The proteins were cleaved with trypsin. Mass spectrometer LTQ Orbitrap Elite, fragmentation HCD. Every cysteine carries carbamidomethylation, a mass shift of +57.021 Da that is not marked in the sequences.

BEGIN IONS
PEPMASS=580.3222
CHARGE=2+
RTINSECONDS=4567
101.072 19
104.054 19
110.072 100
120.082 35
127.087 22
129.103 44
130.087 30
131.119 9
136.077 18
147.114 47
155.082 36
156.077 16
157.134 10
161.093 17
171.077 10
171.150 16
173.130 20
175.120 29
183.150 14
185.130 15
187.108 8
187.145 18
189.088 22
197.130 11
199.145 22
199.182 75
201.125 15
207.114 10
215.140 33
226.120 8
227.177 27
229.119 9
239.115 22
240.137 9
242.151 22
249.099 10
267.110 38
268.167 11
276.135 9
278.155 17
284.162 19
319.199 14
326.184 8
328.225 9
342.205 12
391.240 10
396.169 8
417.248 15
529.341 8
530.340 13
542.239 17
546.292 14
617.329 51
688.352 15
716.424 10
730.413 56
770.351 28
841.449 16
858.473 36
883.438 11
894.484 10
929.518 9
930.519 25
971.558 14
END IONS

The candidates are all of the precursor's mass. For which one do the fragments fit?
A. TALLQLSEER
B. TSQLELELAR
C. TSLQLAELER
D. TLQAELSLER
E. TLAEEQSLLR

Candidate C: TSLQLAELER. Matched b and y ions per candidate: 1 for A, 4 for B, 8 for C, 3 for D and 2 for E.

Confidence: 99%
What each peak is:
m/z 101.07: imm. Q
m/z 161.09: a2
m/z 171.08: b2-H2O
m/z 175.12: y1
m/z 189.09: b2
m/z 284.16: b3-H2O
m/z 417.25: y3
m/z 546.29: y4
m/z 617.33: y5
m/z 730.41: y6
m/z 841.45: y7-NH3
m/z 858.47: y7
m/z 971.56: y8
Likely co-fragmented peptide: HEFQIDLMK/2 at m/z 580.80, with y1 147.11, b2 267.11, y2 278.16, y3 391.24, b4 542.24, b6 770.35, b7 883.44, y7 894.48